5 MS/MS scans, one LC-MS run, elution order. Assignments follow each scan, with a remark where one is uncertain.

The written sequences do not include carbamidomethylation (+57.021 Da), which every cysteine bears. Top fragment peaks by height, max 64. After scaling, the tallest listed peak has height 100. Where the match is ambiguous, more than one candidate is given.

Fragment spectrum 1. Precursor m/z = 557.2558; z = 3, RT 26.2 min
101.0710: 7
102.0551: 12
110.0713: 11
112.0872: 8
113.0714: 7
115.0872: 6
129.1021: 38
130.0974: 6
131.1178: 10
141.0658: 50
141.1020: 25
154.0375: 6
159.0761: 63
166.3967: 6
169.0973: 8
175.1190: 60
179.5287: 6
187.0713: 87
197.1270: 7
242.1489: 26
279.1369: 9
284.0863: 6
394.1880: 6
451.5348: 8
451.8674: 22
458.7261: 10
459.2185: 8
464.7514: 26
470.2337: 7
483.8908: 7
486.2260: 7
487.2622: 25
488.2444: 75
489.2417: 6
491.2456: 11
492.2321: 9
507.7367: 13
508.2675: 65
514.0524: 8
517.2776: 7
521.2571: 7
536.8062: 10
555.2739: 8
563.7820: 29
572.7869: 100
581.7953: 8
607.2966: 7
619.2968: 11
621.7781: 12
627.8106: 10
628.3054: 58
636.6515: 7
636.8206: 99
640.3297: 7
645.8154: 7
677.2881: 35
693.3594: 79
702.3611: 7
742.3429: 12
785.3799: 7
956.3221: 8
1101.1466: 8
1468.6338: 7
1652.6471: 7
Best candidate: GELQESS(ph)RKSPSER
Match probability: 0.85
Lower-ranked matches: GELQESSRKS(ph)PSER (confidence 0.10)
Positional isomers that this scan does not fully resolve.
Matched intensity: 59% | Taxon: Homo sapiens
Interpreted peaks (best match):
101.0710: 7 Imm-Q
102.0551: 12 Imm-E
110.0713: 11 ?
112.0872: 8 Imm-R-17
113.0714: 7 ?
115.0872: 6 ?
129.1021: 38 ?
130.0974: 6 ?
131.1178: 10 ?
141.0658: 50 ?
141.1020: 25 ?
154.0375: 6 ?
159.0761: 63 a_2
166.3967: 6 ?
169.0973: 8 ?
175.1190: 60 y_1
179.5287: 6 ?
187.0713: 87 b_2
197.1270: 7 ?
242.1489: 26 int(LQ)
279.1369: 9 y_5-18^2+
284.0863: 6 ?
394.1880: 6 ?
451.5348: 8 ?
451.8674: 22 ?
458.7261: 10 ?
459.2185: 8 ?
464.7514: 26 y_8-98^2+
470.2337: 7 y_4-18
483.8908: 7 ?
486.2260: 7 ?
487.2622: 25 ?
488.2444: 75 y_4
489.2417: 6 ?
491.2456: 11 ?
492.2321: 9 ?
507.7367: 13 ?
508.2675: 65 y_9-98^2+
514.0524: 8 ?
517.2776: 7 ?
521.2571: 7 ?
536.8062: 10 ?
555.2739: 8 ?
563.7820: 29 ?
572.7869: 100 y_10-98^2+
581.7953: 8 ?
607.2966: 7 ?
619.2968: 11 ?
621.7781: 12 y_10^2+
627.8106: 10 ?
628.3054: 58 ?
636.6515: 7 ?
636.8206: 99 y_11-98^2+
640.3297: 7 ?
645.8154: 7 ?
677.2881: 35 y_11-17^2+
693.3594: 79 y_12-98^2+
702.3611: 7 ?
742.3429: 12 y_12^2+
785.3799: 7 ?
956.3221: 8 ?
1101.1466: 8 ?
1468.6338: 7 ?
1652.6471: 7 ?

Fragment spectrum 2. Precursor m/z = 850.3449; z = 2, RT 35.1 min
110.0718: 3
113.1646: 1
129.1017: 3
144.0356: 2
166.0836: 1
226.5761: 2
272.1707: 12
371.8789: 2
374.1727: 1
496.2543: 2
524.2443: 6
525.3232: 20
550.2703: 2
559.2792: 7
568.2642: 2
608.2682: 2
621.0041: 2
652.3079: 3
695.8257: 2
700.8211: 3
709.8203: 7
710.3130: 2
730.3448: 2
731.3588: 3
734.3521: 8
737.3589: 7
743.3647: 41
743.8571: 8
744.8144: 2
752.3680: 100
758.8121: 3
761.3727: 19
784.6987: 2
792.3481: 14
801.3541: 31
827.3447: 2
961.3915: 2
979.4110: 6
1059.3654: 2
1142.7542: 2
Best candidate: LSGEHSESS(ph)T(ph)PRPR
Match probability: 0.50
Lower-ranked matches: LSGEHS(ph)ESST(ph)PRPR (confidence 0.15); LSGEHSES(ph)ST(ph)PRPR (confidence 0.10)
Positional isomers that this scan does not fully resolve.
Interpreted peaks (best match):
110.0718: 3 Imm-H
113.1646: 1 ?
129.1017: 3 ?
144.0356: 2 ?
166.0836: 1 ?
226.5761: 2 ?
272.1707: 12 y_2
371.8789: 2 ?
374.1727: 1 ?
496.2543: 2 a_5
524.2443: 6 b_5
525.3232: 20 y_4
550.2703: 2 ?
559.2792: 7 ?
568.2642: 2 ?
608.2682: 2 y_10-98^2+
621.0041: 2 ?
652.3079: 3 ?
695.8257: 2 ?
700.8211: 3 ?
709.8203: 7 ?
710.3130: 2 ?
730.3448: 2 ?
731.3588: 3 ?
734.3521: 8 ?
737.3589: 7 ?
743.3647: 41 ?
743.8571: 8 ?
744.8144: 2 y_13-98^2+
752.3680: 100 ?
758.8121: 3 ?
761.3727: 19 ?
784.6987: 2 ?
792.3481: 14 ?
801.3541: 31 prec-98^2+
827.3447: 2 b_8
961.3915: 2 ?
979.4110: 6 ?
1059.3654: 2 ?
1142.7542: 2 ?

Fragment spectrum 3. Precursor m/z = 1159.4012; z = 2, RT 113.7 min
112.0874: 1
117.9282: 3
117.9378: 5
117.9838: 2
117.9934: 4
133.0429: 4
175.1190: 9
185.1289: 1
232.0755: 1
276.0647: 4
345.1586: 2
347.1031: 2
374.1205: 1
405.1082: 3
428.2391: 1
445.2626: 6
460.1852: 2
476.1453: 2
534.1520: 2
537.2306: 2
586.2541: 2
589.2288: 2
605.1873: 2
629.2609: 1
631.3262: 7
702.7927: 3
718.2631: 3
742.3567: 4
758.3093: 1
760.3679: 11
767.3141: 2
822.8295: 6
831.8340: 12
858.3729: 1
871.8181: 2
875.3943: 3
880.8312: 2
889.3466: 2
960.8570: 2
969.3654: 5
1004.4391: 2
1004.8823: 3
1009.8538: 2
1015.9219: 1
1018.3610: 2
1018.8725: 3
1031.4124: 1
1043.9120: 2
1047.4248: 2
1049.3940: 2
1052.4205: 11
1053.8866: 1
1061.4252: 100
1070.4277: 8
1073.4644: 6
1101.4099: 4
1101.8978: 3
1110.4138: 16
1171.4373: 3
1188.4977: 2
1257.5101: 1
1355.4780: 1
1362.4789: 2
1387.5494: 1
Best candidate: IACDEEFS(ph)DS(ph)EDEGEGGRR
Match probability: 0.99
Lower-ranked matches: none
Matched intensity: 31% | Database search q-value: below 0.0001 | Taxon: Homo sapiens
Interpreted peaks:
112.0874: 1 Imm-R-17
117.9282: 3 ?
117.9378: 5 ?
117.9838: 2 ?
117.9934: 4 ?
133.0429: 4 Imm-C(cam)
175.1190: 9 y_1
185.1289: 1 b_2
232.0755: 1 ?
276.0647: 4 ?
345.1586: 2 b_3
347.1031: 2 int(ACD)
374.1205: 1 int(DEE)
405.1082: 3 int(CDE)
428.2391: 1 y_4-17
445.2626: 6 y_4
460.1852: 2 b_4
476.1453: 2 int(ACDE)
534.1520: 2 int(CDEE)
537.2306: 2 y_10-98^2+
586.2541: 2 ?
589.2288: 2 b_5
605.1873: 2 ?
629.2609: 1 ?
631.3262: 7 y_6
702.7927: 3 ?
718.2631: 3 ?
742.3567: 4 y_7-18
758.3093: 1 ?
760.3679: 11 y_7
767.3141: 2 ?
822.8295: 6 ?
831.8340: 12 ?
858.3729: 1 y_8-17
871.8181: 2 ?
875.3943: 3 y_8
880.8312: 2 ?
889.3466: 2 ?
960.8570: 2 ?
969.3654: 5 ?
1004.4391: 2 y_9
1004.8823: 3 ?
1009.8538: 2 ?
1015.9219: 1 ?
1018.3610: 2 ?
1018.8725: 3 ?
1031.4124: 1 ?
1043.9120: 2 ?
1047.4248: 2 ?
1049.3940: 2 b_9-98
1052.4205: 11 ?
1053.8866: 1 ?
1061.4252: 100 ?
1070.4277: 8 ?
1073.4644: 6 y_10-98
1101.4099: 4 ?
1101.8978: 3 ?
1110.4138: 16 prec-98^2+
1171.4373: 3 y_10
1188.4977: 2 ?
1257.5101: 1 ?
1355.4780: 1 y_12-98
1362.4789: 2 ?
1387.5494: 1 ?

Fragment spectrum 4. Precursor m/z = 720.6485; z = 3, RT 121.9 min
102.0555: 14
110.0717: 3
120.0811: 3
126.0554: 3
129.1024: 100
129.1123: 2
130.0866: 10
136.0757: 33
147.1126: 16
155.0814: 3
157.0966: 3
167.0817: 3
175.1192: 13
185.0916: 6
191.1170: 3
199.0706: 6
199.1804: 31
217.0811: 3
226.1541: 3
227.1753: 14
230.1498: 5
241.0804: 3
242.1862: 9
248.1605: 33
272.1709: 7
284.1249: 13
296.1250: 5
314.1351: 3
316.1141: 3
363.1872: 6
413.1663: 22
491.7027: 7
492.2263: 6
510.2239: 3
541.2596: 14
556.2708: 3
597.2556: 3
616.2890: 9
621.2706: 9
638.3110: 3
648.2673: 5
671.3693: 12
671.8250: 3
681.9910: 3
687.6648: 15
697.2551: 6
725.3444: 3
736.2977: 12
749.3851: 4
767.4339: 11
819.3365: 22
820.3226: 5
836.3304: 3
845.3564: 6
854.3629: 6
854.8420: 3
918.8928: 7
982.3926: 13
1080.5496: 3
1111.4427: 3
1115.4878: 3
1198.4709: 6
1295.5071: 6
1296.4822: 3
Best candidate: LLKPGEEPSEYT(ph)DEEDTK
Match probability: 0.99
Lower-ranked matches: none
Matched intensity: 75% | Taxon: Homo sapiens
Interpreted peaks:
102.0555: 14 Imm-E
110.0717: 3 ?
120.0811: 3 ?
126.0554: 3 ?
129.1024: 100 y_1-18
129.1123: 2 ?
130.0866: 10 y_1-17
136.0757: 33 Imm-Y
147.1126: 16 y_1
155.0814: 3 int(PG)
157.0966: 3 int(PS-28)
167.0817: 3 int(PS-18)
175.1192: 13 ?
185.0916: 6 int(PS)
191.1170: 3 ?
199.0706: 6 int(SE-18)
199.1804: 31 a_2
217.0811: 3 int(SE)
226.1541: 3 int(KP)
227.1753: 14 b_2
230.1498: 5 y_2-18
241.0804: 3 ?
242.1862: 9 int(LK)
248.1605: 33 y_2
272.1709: 7 ?
284.1249: 13 int(PGE)
296.1250: 5 int(EPS-18)
314.1351: 3 int(EPS)
316.1141: 3 int(GEE)
363.1872: 6 y_3
413.1663: 22 int(PGEE)
491.7027: 7 y_8-98^2+
492.2263: 6 y_4
510.2239: 3 ?
541.2596: 14 ?
556.2708: 3 ?
597.2556: 3 ?
616.2890: 9 ?
621.2706: 9 y_5
638.3110: 3 ?
648.2673: 5 y_11-98^2+
671.3693: 12 ?
671.8250: 3 ?
681.9910: 3 ?
687.6648: 15 ?
697.2551: 6 y_11^2+
725.3444: 3 ?
736.2977: 12 y_6
749.3851: 4 ?
767.4339: 11 b_7
819.3365: 22 y_7-98
820.3226: 5 ?
836.3304: 3 ?
845.3564: 6 ?
854.3629: 6 ?
854.8420: 3 ?
918.8928: 7 ?
982.3926: 13 y_8-98
1080.5496: 3 b_10
1111.4427: 3 y_9-98
1115.4878: 3 ?
1198.4709: 6 y_10-98
1295.5071: 6 ?
1296.4822: 3 ?

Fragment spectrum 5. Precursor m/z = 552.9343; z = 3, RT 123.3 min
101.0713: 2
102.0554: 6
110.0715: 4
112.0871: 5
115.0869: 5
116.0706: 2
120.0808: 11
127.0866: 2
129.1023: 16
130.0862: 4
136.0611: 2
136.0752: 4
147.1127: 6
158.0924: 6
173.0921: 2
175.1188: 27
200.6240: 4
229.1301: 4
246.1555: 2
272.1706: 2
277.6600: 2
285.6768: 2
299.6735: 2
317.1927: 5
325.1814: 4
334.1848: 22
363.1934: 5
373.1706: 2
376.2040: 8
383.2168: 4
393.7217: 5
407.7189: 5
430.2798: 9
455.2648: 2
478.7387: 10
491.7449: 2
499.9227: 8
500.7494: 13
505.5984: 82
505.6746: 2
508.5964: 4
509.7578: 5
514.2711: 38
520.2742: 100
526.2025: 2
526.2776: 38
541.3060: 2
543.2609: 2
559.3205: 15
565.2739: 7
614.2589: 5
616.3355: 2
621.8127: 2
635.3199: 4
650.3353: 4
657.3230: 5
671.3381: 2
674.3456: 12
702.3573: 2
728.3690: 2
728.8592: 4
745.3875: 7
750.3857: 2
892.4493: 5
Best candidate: RSRPTS(ph)FADELAAR
Match probability: 0.90
Lower-ranked matches: RSRPT(ph)SFADELAAR (confidence 0.05)
Positional isomers that this scan does not fully resolve.
Matched intensity: 49% | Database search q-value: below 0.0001
Interpreted peaks (best match):
101.0713: 2 ?
102.0554: 6 Imm-E
110.0715: 4 ?
112.0871: 5 Imm-R-17
115.0869: 5 ?
116.0706: 2 ?
120.0808: 11 Imm-F
127.0866: 2 ?
129.1023: 16 ?
130.0862: 4 ?
136.0611: 2 ?
136.0752: 4 ?
147.1127: 6 ?
158.0924: 6 y_1-17
173.0921: 2 ?
175.1188: 27 y_1
200.6240: 4 b_3^2+
229.1301: 4 y_2-17
246.1555: 2 y_2
272.1706: 2 ?
277.6600: 2 ?
285.6768: 2 ?
299.6735: 2 b_5^2+
317.1927: 5 y_3
325.1814: 4 ?
334.1848: 22 b_6-98^2+
363.1934: 5 ?
373.1706: 2 ?
376.2040: 8 ?
383.2168: 4 b_3-17
393.7217: 5 ?
407.7189: 5 b_7-98^2+
430.2798: 9 y_4
455.2648: 2 ?
478.7387: 10 ?
491.7449: 2 ?
499.9227: 8 ?
500.7494: 13 b_9-98^2+
505.5984: 82 ?
505.6746: 2 ?
508.5964: 4 ?
509.7578: 5 ?
514.2711: 38 ?
520.2742: 100 prec-98^3+
526.2025: 2 ?
526.2776: 38 ?
541.3060: 2 y_5-18
543.2609: 2 ?
559.3205: 15 y_5
565.2739: 7 b_10-98^2+
614.2589: 5 b_10^2+
616.3355: 2 ?
621.8127: 2 b_11-98^2+
635.3199: 4 ?
650.3353: 4 ?
657.3230: 5 y_6-17
671.3381: 2 ?
674.3456: 12 y_6
702.3573: 2 ?
728.3690: 2 ?
728.8592: 4 ?
745.3875: 7 y_7
750.3857: 2 ?
892.4493: 5 y_8

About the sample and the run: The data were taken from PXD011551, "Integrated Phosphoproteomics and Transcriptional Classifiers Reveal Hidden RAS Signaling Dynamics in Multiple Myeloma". The biological material was derived from Homo sapiens. Sample details: health: multiple myeloma; strain: AMO-1; extract: phosphopeptide enrichment (Fe3+-IMAC). The digestion used trypsin. Measured on Q Exactive Plus (HCD).